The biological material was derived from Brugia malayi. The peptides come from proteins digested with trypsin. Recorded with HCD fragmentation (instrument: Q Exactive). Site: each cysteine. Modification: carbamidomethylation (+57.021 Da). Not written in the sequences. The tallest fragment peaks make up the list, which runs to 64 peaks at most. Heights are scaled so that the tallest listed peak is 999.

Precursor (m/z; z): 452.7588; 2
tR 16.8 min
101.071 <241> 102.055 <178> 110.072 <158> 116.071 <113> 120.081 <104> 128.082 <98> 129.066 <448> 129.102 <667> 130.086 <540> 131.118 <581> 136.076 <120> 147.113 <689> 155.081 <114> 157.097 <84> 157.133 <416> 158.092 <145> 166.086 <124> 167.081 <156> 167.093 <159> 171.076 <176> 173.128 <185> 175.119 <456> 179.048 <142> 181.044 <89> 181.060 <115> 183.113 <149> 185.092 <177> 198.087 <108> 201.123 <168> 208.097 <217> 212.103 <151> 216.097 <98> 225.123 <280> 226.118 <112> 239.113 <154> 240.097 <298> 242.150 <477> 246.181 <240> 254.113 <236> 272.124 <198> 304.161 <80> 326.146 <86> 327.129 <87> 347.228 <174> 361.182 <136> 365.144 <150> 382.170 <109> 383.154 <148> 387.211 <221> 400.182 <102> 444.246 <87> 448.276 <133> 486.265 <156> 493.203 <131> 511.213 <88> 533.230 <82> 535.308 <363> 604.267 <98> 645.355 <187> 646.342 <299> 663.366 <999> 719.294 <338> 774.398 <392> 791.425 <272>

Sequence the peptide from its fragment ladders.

For the precursor at m/z 452.7588 in charge state 2+, the neutral mass is 903.503 Da.

y fragments, read from the C-terminus, starting with one water and one proton (19.018):
y1 147.113: +128.095 = K
y2 246.181: +99.068 = V
y3 347.228: +101.047 = T
y4 448.276: +101.048 = T
y5 535.308: +87.032 = S
y6 663.366: +128.058 = Q
y7 791.425: +128.059 = Q
Last y ion to MH+: 113.09 = L/I

matched_peptide = IQQSTTVK; calculated_mass = 903.503 Da. Telling L from I takes more than these masses.

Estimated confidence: 99%
Annotation:
ion	m/z
y6	663.366
y1	147.113
y1-H2O	129.102
y1-NH3	130.086
b2	242.150
y7-NH3	774.398
y5	535.308
y6-NH3	646.342
b2-NH3	225.123
y7	791.425
Q immonium	101.071
y2	246.181
y7-H2O^2	387.211
y6-H2O	645.355
y3	347.228
y4	448.276
precursor-NH3^2	444.246